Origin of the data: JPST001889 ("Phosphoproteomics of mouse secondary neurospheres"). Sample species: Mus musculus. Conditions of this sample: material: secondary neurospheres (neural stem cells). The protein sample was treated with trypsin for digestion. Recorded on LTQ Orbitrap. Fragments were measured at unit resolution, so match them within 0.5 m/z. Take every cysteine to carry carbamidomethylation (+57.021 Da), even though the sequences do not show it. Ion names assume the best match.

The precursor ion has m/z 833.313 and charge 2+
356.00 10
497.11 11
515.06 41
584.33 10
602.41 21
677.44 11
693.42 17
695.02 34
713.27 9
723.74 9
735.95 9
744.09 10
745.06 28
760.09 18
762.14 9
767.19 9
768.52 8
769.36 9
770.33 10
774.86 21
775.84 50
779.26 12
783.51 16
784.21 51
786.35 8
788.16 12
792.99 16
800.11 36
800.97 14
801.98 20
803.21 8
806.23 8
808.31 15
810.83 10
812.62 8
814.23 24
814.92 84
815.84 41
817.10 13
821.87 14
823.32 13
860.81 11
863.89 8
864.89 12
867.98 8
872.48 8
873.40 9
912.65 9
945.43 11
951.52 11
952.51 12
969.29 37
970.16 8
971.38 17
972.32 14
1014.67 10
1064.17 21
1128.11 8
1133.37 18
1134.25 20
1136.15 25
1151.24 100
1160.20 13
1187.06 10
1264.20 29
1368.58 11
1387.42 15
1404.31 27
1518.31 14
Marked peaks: 801.98 -> y6, 1064.17 -> y8, 1151.24 -> y9, 1264.20 -> y10, 515.06 -> b5, 1160.20 -> b10, 1404.31 -> b12, 1518.31 -> b13, 497.11 -> b5-H2O, 784.21 -> precursor-H3PO4^2
Ranking:
#1 NSSLLSFDS[Phospho]EDENE (prob. 99%)
Modified residues: phosphorylation on S9
Formula: C64H97N16O34P
Theoretical neutral mass: 1664.6091 Da
Share of listed intensity explained: 26%
Cleavages seen: 7 of 13
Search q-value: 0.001
Measured neutral mass: 1664.611 Da
Order not shown by the fragments: N1-L4, F7-D8, S9-E10, D11-E12